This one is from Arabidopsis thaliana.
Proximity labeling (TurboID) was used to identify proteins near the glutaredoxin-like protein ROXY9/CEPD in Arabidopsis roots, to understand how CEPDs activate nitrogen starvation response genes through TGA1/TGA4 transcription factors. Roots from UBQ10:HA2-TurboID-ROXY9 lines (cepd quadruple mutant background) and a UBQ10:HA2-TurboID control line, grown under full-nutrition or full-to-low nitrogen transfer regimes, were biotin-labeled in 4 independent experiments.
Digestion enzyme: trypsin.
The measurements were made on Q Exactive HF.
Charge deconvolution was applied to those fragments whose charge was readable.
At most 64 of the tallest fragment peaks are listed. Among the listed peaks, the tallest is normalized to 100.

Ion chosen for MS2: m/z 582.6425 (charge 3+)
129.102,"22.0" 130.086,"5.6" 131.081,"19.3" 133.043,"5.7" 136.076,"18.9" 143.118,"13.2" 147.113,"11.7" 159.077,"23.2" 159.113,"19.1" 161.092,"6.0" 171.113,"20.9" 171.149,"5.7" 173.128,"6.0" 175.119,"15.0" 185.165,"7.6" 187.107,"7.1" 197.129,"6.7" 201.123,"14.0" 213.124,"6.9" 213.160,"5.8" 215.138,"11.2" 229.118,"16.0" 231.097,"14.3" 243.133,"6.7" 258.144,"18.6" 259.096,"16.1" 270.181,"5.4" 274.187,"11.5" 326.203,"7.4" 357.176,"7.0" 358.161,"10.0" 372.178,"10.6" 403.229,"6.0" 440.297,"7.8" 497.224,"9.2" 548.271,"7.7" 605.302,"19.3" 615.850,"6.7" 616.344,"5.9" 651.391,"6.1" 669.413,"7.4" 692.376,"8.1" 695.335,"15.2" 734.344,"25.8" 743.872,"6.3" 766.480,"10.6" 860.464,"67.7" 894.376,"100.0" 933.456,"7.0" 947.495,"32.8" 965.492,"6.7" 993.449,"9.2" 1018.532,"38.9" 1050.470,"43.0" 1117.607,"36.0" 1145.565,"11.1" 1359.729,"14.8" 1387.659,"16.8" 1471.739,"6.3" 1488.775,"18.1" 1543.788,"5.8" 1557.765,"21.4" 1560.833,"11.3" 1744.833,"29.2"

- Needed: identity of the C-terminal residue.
  Lysine, K.

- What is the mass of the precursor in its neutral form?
  1744.906 Da, found by subtracting 1.00728 from the m/z and multiplying the difference by 3.

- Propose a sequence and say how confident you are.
  SAVEEIVASPASAVC[+57.0215]KK
Reliability: 0.99
Runners-up: none in contention

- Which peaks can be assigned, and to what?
  860.464: y8, 1018.532: y10, 1117.607: y11, 947.495: y9, 159.077: b2, 129.102: y1-H2O, 131.081: a2, 258.144: b3, 1488.775: y14, 1359.729: y13, 147.113: y1, 372.178: internal-EEI, 358.161: internal-VEE, 692.376: y6, 965.492: b10-H2O, 615.850: y12 2+, 1471.739: y14-NH3, 133.043: C(cam) immonium, 130.086: y1-NH3

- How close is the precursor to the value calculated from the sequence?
  Taking 582.6416 as the calculated m/z, the error equals +1.6 ppm.